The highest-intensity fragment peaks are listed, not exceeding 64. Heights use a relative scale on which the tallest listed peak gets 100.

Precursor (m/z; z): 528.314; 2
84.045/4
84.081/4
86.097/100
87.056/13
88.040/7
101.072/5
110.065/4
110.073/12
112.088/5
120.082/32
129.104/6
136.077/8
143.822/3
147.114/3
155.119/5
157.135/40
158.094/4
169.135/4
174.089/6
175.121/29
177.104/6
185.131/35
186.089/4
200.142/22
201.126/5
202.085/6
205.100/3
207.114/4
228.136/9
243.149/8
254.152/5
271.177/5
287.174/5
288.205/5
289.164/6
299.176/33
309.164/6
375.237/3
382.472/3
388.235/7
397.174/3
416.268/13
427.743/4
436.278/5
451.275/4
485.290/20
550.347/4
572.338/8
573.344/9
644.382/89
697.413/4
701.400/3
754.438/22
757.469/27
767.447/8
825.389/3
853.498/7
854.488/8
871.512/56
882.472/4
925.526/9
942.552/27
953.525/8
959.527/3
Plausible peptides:
* LANIDLQIR (prob. 99%)
Formula: C46H82N14O14
Ions assigned:
84.045/4 <immonium Q-NH3>
84.081/4 <none>
86.097/100 <immonium L/I>
87.056/13 <immonium N>
88.040/7 <immonium D>
101.072/5 <immonium Q>
110.065/4 <none>
110.073/12 <none>
112.088/5 <immonium R-NH3>
120.082/32 <none>
129.104/6 <none>
136.077/8 <none>
143.822/3 <none>
147.114/3 <none>
155.119/5 <none>
157.135/40 <a2>
158.094/4 <y1-NH3>
169.135/4 <none>
174.089/6 <none>
175.121/29 <y1>
177.104/6 <none>
185.131/35 <b2>
186.089/4 <internal AN>
200.142/22 <internal NI-CO>
201.126/5 <none>
202.085/6 <none>
205.100/3 <none>
207.114/4 <none>
228.136/9 <internal NI>
243.149/8 <none>
254.152/5 <none>
271.177/5 <a3>
287.174/5 <none>
288.205/5 <y2>
289.164/6 <none>
299.176/33 <b3>
309.164/6 <none>
375.237/3 <none>
382.472/3 <none>
388.235/7 <none>
397.174/3 <none>
416.268/13 <y3>
427.743/4 <y7-NH3 2+>
436.278/5 <none>
451.275/4 <none>
485.290/20 <none>
550.347/4 <none>
572.338/8 <none>
573.344/9 <none>
644.382/89 <y5>
697.413/4 <none>
701.400/3 <none>
754.438/22 <none>
757.469/27 <y6>
767.447/8 <none>
825.389/3 <none>
853.498/7 <y7-H2O>
854.488/8 <y7-NH3>
871.512/56 <y7>
882.472/4 <none>
925.526/9 <y8-NH3>
942.552/27 <y8>
953.525/8 <none>
959.527/3 <none>

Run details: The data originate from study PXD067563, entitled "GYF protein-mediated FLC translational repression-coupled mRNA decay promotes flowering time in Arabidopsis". Taxonomy: Arabidopsis thaliana. Seedling protein extract pulled down with GFP-Trap agarose, on-bead trypsin digestion, C18 ZipTip desalting, LC-MS/MS on Orbitrap Eclipse. Experimental condition: material: seedlings; time: 1 week old; genotype: gyf-1 complemented with pGYF1-GYF1-GFP; treatment: GFP-Trap pull-down; extract: GFP-Trap immunoprecipitate, on-bead digest. The proteins were cleaved with trypsin. Instrument: Orbitrap Eclipse (fragmentation by HCD).